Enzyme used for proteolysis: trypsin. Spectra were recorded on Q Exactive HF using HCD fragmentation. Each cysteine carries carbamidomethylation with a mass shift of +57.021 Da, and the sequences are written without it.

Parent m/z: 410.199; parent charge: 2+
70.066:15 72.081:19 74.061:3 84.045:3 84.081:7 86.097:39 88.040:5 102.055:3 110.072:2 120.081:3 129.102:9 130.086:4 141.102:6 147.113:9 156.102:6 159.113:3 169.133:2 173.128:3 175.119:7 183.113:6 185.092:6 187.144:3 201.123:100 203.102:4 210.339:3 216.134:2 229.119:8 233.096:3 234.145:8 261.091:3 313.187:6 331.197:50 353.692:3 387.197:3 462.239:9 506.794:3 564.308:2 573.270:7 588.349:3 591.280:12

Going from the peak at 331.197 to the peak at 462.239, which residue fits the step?
A difference of 131.042 is observed; it matches methionine (M), residue mass 131.040.

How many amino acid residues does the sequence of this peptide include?
Peptide length = 7 residues.

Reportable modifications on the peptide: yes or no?
No.

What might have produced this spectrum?
DIEMPSK
Confidence in the match: high
Alternative assignments: none

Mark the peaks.
147.113 → y1
234.145 → y2
331.197 → y3
462.239 → y4
591.280 → y5
229.119 → b2
129.102 → y1-H2O
130.086 → y1-NH3
216.134 → y2-H2O
313.187 → y3-H2O
573.270 → y5-H2O
88.040 → a1
201.123 → a2
185.092 → PS internal
233.096 → EM-CO internal
261.091 → EM internal
70.066 → Imm-P
84.045 → Imm-E-H2O
84.081 → Imm-K-NH3
86.097 → Imm-L/I
102.055 → Imm-E

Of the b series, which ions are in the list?
b2.